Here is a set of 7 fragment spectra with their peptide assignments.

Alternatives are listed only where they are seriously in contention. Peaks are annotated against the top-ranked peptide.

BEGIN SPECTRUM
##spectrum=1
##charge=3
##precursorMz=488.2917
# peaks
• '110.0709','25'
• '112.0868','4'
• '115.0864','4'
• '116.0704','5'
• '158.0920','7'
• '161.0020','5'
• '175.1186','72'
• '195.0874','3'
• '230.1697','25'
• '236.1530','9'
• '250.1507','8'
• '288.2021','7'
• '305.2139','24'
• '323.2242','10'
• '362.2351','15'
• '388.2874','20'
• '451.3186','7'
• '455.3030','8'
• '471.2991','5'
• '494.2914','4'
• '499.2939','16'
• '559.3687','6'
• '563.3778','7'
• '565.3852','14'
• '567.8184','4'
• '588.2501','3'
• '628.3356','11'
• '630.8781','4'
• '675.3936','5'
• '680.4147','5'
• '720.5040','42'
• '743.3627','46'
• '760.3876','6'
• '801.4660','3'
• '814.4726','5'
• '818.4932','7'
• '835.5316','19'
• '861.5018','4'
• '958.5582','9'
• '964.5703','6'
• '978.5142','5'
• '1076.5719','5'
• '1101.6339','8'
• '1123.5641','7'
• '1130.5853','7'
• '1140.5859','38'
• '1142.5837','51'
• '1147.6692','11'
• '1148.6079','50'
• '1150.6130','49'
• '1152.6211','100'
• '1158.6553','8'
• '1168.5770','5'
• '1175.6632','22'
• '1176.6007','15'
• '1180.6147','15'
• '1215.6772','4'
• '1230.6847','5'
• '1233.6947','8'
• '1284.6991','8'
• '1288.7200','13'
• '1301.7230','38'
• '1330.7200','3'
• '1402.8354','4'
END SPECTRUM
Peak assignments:
m/z 175.12: y1
m/z 288.20: y2
m/z 720.50: y3
m/z 835.53: y4
m/z 964.57: y5
m/z 1101.63: y6
m/z 362.24: b1
m/z 499.29: b2
m/z 250.15: b2^2
m/z 628.34: b3
m/z 743.36: b4
m/z 1175.66: b5
m/z 158.09: y1-NH3
m/z 471.30: a2
m/z 1147.67: a5
m/z 110.07: immonium H
m/z 112.09: immonium R-NH3
m/z 305.21: intact tag
Interpretation: (tmtpro)-GHEDK(tmtpro)IR (secure, 99%)
Bond coverage: 6 of 6 | Organism: Mus musculus | Neutral mass: 1461.853 Da | Stretches of unproven order: none

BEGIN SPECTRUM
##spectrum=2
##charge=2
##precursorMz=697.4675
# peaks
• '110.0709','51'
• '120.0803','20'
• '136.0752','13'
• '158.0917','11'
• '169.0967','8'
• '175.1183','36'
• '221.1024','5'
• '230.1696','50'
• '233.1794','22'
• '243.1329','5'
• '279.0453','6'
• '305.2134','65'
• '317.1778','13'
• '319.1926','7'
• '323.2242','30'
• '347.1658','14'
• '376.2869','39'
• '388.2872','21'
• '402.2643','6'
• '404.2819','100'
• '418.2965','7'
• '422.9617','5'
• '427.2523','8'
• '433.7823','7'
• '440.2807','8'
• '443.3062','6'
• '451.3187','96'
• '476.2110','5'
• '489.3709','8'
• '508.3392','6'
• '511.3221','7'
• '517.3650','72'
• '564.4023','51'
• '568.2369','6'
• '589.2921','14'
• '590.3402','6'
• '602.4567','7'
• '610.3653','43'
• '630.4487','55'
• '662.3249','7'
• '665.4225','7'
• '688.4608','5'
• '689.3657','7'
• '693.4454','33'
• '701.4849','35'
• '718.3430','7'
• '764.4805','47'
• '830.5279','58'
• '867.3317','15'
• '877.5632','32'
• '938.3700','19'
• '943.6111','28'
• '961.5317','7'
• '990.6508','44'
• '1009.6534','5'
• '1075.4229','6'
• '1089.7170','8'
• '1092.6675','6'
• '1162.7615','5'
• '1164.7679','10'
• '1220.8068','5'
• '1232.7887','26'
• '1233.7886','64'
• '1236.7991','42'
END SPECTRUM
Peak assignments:
m/z 451.32: y1
m/z 564.40: y2
m/z 693.45: y3
m/z 764.48: y4
m/z 877.56: y5
m/z 990.65: y6
m/z 404.28: b1
m/z 517.37: b2
m/z 630.45: b3
m/z 701.48: b4
m/z 830.53: b5
m/z 943.61: b6
m/z 376.29: a1
m/z 489.37: a2
m/z 602.46: a3
m/z 688.46: prec-H2O^2
m/z 243.13: EL internal
m/z 427.25: LLAE internal
m/z 305.21: intact tag
Interpretation: (tmtpro)-VLLAELK(tmtpro) (secure, 99%)
Bond coverage: 6 of 6 | Neutral mass: 1392.920 Da | Stretches of unproven order: none

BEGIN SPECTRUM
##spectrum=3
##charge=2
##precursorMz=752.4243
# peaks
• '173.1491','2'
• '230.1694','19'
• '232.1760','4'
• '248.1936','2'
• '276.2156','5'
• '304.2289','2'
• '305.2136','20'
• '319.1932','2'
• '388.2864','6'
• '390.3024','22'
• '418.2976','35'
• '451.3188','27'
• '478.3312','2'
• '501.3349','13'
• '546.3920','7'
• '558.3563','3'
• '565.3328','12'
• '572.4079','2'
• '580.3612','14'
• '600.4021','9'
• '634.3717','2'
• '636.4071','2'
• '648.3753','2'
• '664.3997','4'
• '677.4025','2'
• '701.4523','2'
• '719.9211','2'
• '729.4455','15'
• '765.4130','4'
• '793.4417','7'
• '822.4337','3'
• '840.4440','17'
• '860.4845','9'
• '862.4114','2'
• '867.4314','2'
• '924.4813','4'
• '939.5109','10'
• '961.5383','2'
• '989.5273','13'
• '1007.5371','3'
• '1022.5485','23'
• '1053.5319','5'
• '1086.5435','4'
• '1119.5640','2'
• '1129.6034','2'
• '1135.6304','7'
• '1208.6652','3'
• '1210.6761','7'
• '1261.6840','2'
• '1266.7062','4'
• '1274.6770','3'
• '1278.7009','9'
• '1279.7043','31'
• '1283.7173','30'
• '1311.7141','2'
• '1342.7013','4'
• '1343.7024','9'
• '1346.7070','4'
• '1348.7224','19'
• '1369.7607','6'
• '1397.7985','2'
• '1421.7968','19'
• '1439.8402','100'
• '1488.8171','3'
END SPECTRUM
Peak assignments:
m/z 451.32: y1
m/z 580.36: y2
m/z 840.44: y4
m/z 939.51: y5
m/z 1086.54: y6
m/z 418.30: b1
m/z 565.33: b2
m/z 664.40: b3
m/z 793.44: b4
m/z 924.48: b5
m/z 1053.53: b6
m/z 822.43: y4-H2O
m/z 1022.55: y6-CH4SO
m/z 501.33: b2-CH4SO
m/z 600.40: b3-CH4SO
m/z 729.45: b4-CH4SO
m/z 860.48: b5-CH4SO
m/z 989.53: b6-CH4SO
m/z 390.30: a1
m/z 636.41: a3
m/z 305.21: intact tag
Interpretation: (tmtpro)-LM(ox)VEMEK(tmtpro) (secure, 99%)
Bond coverage: 6 of 6 | Organism: Mus musculus | Neutral mass: 1502.834 Da | Stretches of unproven order: none

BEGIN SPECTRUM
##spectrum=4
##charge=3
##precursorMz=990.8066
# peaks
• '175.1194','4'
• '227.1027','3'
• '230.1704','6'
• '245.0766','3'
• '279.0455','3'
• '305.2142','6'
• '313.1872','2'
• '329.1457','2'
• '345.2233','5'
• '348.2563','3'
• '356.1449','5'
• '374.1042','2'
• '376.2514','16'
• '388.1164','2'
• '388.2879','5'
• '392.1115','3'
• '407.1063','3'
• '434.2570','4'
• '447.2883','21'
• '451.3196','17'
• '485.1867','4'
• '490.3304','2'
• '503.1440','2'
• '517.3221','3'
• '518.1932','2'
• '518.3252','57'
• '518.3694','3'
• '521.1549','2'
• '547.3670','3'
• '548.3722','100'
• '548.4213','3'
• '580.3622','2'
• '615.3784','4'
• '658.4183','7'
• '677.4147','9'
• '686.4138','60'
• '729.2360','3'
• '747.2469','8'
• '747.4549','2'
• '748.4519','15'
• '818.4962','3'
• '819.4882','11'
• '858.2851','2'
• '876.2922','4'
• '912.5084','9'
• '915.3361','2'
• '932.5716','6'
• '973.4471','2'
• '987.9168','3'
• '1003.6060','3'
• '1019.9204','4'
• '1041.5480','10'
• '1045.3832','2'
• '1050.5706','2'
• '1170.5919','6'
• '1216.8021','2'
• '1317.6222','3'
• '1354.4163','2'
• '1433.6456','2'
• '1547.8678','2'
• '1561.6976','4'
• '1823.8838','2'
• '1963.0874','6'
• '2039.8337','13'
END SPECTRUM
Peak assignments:
m/z 451.32: y1
m/z 548.37: y2
m/z 677.41: y3
m/z 748.45: y4
m/z 819.49: y5
m/z 932.57: y6
m/z 1003.61: y7
m/z 376.25: b1
m/z 447.29: b2
m/z 518.33: b3
m/z 615.38: b4
m/z 686.41: b5
m/z 912.51: b7
m/z 1041.55: b8
m/z 1170.59: b9
m/z 1317.62: b10
m/z 1561.70: b12
m/z 348.26: a1
m/z 490.33: a3
m/z 658.42: a5
m/z 227.10: PE internal
m/z 245.08: DE internal
m/z 279.05: EC[+45.9877] internal
m/z 313.19: QAL internal
m/z 329.15: EQA internal
m/z 356.14: PEE internal
m/z 374.10: EM[+15.9949]D-H2O internal
m/z 392.11: EM[+15.9949]D internal
m/z 407.11: C[+45.9877]EQ internal
m/z 485.19: PEEE internal
m/z 521.15: EEM[+15.9949]D internal
m/z 747.25: PEEEM[+15.9949]D internal
m/z 305.21: intact tag
Interpretation: [+304.2071]-AAAPAPEEEM[+15.9949]DEC[+45.9877]EQALAAEPK[+304.2071] (probable, 90%)
Organism: Mus musculus | Neutral mass: 2969.398 Da

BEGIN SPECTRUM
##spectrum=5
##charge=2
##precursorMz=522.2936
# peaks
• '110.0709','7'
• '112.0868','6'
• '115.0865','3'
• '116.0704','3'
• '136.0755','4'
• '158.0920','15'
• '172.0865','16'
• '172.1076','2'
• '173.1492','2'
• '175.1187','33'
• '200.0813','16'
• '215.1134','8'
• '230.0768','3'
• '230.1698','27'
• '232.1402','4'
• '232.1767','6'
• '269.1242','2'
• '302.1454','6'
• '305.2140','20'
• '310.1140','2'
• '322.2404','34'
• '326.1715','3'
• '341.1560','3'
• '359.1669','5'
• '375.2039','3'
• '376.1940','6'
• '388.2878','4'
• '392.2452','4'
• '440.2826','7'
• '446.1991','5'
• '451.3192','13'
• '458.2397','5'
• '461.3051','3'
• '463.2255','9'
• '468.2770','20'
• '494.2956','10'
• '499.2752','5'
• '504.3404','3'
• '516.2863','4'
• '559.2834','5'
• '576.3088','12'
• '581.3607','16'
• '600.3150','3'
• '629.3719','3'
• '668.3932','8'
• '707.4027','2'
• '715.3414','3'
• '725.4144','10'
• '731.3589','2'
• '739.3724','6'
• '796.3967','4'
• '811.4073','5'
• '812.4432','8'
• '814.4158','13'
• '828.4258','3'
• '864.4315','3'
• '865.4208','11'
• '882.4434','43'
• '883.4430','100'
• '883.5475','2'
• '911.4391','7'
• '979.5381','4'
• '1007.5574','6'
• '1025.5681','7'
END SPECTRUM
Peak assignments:
m/z 175.12: y1
m/z 232.14: y2
m/z 376.19: y4
m/z 463.23: y5
m/z 576.31: y6
m/z 468.28: b1
m/z 581.36: b2
m/z 668.39: b3
m/z 725.41: b4
m/z 812.44: b5
m/z 158.09: y1-NH3
m/z 215.11: y2-NH3
m/z 302.15: y3-NH3
m/z 359.17: y4-NH3
m/z 446.20: y5-NH3
m/z 559.28: y6-NH3
m/z 707.40: b4-H2O
m/z 440.28: a1
m/z 112.09: immonium R-NH3
m/z 136.08: immonium Y
m/z 305.21: intact tag
Interpretation: (tmtpro)-YLSGSGR (secure, 99%)
Bond coverage: 6 of 6 | Organism: Mus musculus | Neutral mass: 1042.573 Da | Stretches of unproven order: none

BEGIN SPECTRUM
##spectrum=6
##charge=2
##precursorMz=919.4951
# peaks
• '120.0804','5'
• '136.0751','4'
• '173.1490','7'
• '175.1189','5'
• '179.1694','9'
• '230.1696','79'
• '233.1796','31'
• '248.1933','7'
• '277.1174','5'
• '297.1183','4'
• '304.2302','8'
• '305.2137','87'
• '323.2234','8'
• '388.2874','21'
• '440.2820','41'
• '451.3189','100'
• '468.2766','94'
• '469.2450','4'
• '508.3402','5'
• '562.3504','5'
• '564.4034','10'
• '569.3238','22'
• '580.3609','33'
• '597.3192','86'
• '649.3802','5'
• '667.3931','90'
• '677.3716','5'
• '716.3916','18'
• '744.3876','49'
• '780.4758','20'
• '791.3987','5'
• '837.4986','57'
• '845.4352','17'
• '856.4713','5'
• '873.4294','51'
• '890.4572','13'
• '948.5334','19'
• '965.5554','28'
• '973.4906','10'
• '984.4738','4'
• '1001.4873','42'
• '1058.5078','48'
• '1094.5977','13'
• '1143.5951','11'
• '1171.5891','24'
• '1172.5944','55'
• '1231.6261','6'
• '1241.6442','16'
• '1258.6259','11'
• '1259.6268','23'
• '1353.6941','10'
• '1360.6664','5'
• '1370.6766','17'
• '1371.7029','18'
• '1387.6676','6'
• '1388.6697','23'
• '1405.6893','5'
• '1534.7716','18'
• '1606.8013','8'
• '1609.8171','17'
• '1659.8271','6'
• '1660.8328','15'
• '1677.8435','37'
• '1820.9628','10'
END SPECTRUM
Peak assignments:
m/z 451.32: y1
m/z 580.36: y2
m/z 667.39: y3
m/z 780.48: y4
m/z 837.50: y5
m/z 965.56: y6
m/z 1094.60: y7
m/z 468.28: b1
m/z 597.32: b2
m/z 744.39: b3
m/z 873.43: b4
m/z 1001.49: b5
m/z 1058.51: b6
m/z 1171.59: b7
m/z 1258.63: b8
m/z 1387.67: b9
m/z 562.35: y2-H2O
m/z 649.38: y3-H2O
m/z 948.53: y6-NH3
m/z 1353.69: y9-NH3
m/z 440.28: a1
m/z 569.32: a2
m/z 716.39: a3
m/z 845.44: a4
m/z 973.49: a5
m/z 1143.60: a7
m/z 277.12: EF internal
m/z 120.08: immonium F
m/z 136.08: immonium Y
m/z 305.21: intact tag
Interpretation: (tmtpro)-YEFEQGLSEK(tmtpro) (secure, 99%)
Bond coverage: 9 of 9 | Organism: Mus musculus | Neutral mass: 1836.976 Da | Stretches of unproven order: none

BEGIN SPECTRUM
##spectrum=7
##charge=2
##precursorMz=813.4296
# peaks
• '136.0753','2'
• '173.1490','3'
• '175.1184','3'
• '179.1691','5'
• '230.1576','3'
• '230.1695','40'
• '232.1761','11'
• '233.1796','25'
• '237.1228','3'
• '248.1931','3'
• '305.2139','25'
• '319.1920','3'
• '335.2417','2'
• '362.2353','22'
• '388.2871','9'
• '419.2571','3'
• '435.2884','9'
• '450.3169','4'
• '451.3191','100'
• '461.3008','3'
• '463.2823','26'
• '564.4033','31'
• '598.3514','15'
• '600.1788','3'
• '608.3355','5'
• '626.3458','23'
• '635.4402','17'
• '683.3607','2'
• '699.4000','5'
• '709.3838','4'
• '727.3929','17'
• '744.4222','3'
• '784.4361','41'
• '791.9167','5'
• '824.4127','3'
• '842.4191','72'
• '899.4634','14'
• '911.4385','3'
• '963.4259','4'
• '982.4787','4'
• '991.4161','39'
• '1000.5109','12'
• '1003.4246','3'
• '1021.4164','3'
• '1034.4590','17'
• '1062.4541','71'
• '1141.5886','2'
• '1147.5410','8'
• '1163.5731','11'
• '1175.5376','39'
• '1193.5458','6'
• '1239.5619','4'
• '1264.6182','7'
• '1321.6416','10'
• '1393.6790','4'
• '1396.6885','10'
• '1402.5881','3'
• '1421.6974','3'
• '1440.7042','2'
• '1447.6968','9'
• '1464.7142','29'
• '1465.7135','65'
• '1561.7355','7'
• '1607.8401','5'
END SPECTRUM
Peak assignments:
m/z 451.32: y1
m/z 564.40: y2
m/z 635.44: y3
m/z 784.44: y4
m/z 899.46: y5
m/z 1000.51: y6
m/z 1163.57: y7
m/z 1264.62: y8
m/z 362.24: b1
m/z 463.28: b2
m/z 626.35: b3
m/z 727.39: b4
m/z 842.42: b5
m/z 991.42: b6
m/z 1062.45: b7
m/z 1175.54: b8
m/z 608.34: b3-H2O
m/z 709.38: b4-H2O
m/z 824.41: b5-H2O
m/z 435.29: a2
m/z 598.35: a3
m/z 699.40: a4
m/z 963.43: a6
m/z 1034.46: a7
m/z 1147.54: a8
m/z 136.08: immonium Y
m/z 305.21: intact tag
Interpretation: [+304.2071]-GTYTDC[+45.9877]AIK[+304.2071] (probable, 90%)
Organism: Mus musculus | Neutral mass: 1624.845 Da

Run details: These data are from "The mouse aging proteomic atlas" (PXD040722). The sample was sourced from Mus musculus. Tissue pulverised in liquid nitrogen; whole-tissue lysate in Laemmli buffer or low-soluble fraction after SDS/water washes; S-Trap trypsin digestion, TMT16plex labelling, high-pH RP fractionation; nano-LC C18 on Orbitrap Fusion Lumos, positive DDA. The digest was prepared with trypsin. The mass spectrometer was Orbitrap Fusion Lumos.